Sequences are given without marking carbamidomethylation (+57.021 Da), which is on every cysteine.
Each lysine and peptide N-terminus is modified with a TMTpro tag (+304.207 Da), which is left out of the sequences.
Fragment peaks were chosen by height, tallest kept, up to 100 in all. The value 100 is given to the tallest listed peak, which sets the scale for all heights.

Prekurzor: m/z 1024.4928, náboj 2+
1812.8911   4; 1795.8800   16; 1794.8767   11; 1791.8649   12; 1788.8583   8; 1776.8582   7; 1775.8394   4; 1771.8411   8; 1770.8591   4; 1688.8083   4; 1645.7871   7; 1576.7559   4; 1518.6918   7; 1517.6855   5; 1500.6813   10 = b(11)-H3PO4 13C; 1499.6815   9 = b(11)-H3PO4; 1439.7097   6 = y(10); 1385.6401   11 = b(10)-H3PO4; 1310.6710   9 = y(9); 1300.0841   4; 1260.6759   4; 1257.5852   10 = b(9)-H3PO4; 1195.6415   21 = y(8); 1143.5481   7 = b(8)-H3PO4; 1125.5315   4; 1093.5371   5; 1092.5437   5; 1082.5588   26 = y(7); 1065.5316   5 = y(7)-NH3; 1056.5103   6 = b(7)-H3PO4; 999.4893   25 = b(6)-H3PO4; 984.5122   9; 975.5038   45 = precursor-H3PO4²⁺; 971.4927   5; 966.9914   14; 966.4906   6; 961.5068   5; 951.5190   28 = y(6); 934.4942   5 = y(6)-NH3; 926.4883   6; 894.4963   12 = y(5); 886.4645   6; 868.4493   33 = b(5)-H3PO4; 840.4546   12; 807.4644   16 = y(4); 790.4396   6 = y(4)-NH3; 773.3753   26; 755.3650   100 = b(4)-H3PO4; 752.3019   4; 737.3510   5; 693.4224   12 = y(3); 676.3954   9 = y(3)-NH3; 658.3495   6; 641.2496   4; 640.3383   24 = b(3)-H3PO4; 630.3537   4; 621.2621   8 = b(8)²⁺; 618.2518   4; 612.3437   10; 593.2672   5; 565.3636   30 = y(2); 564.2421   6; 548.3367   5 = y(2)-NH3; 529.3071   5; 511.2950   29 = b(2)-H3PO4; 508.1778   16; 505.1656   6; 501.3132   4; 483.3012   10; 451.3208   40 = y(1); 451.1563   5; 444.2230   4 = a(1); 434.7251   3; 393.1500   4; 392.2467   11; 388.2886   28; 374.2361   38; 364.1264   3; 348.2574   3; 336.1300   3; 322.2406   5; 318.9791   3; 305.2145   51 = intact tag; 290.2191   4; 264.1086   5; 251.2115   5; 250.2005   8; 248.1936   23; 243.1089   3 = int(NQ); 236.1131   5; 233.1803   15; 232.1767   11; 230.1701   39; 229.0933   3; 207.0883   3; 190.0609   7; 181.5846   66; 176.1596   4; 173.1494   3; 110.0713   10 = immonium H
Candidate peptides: {"S(+79.97)HEDIMGSNQNK": "confident, 99%"}
Mods: phosphorylation on S1
Elemental formula: C69[13C]14H137N20[15N]4O31PS
Calculated mass: 2046.9691 Da
Mass error: +1.0 ppm
Backbone bonds with an ion: 10 of 11
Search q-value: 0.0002

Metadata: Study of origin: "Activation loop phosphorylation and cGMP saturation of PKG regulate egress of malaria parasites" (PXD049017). organism=Plasmodium falciparum 3D7. Sample conditions: strain: 3D7; material: schizonts; treatment: compound 2 for 2 h then washout for 15 min; extract: phosphopeptides (SMOAC TiO2 and Fe-NTA), high pH reversed-phase fraction; tmt mix: PKG-GFP control, pkg T695A and pkg T695E lines (rapamycin treated), 3 biological x 2 technical replicates; fraction: 4. Enzyme: trypsin. Instrument: Orbitrap Eclipse, HCD.